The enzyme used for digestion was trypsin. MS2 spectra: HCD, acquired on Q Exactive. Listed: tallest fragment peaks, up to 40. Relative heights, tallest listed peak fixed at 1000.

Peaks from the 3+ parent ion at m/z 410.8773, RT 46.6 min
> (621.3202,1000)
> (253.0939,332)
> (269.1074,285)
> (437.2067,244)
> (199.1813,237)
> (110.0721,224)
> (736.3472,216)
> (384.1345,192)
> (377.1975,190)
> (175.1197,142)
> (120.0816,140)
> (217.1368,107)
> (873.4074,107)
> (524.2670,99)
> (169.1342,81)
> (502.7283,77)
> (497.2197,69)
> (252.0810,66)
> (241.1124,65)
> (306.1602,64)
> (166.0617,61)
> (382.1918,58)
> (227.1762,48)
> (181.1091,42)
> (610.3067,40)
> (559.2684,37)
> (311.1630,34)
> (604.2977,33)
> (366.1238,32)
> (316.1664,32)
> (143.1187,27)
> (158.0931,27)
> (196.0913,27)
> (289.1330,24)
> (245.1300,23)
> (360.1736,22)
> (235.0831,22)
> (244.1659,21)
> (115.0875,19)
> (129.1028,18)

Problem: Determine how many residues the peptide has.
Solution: It has 10 residues.

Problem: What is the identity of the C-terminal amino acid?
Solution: R, that is, arginine.

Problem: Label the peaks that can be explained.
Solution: 110.0721 -> imm(H), 120.0816 -> imm(F), 158.0931 -> y1-NH3, 175.1197 -> y1, 199.1813 -> a2, 227.1762 -> b2, 241.1124 -> internal-MH-CO, 245.1300 -> internal-PF, 253.0939 -> internal-HD, 269.1074 -> internal-MH, 289.1330 -> y2-NH3, 306.1602 -> y2, 311.1630 -> y5++, 316.1664 -> internal-PFA, 360.1736 -> y3-NH3, 377.1975 -> y3, 382.1918 -> internal-IMH, 384.1345 -> internal-MHD, 437.2067 -> y7++, 497.2197 -> internal-IMHD, 502.7283 -> y8++, 524.2670 -> y4, 559.2684 -> y9++, 604.2977 -> y5-NH3, 610.3067 -> b5, 621.3202 -> y5, 736.3472 -> y6, 873.4074 -> y7

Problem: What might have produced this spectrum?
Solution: IIMHDPFAMR
Confidence: 99%
Other candidates: none

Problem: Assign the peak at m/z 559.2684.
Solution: Peak at m/z 559.2684, assigned y9++: the last 9 residues (IMHDPFAMR), charge 2+.

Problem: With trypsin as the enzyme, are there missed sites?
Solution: No.

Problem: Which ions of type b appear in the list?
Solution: b2 and b5.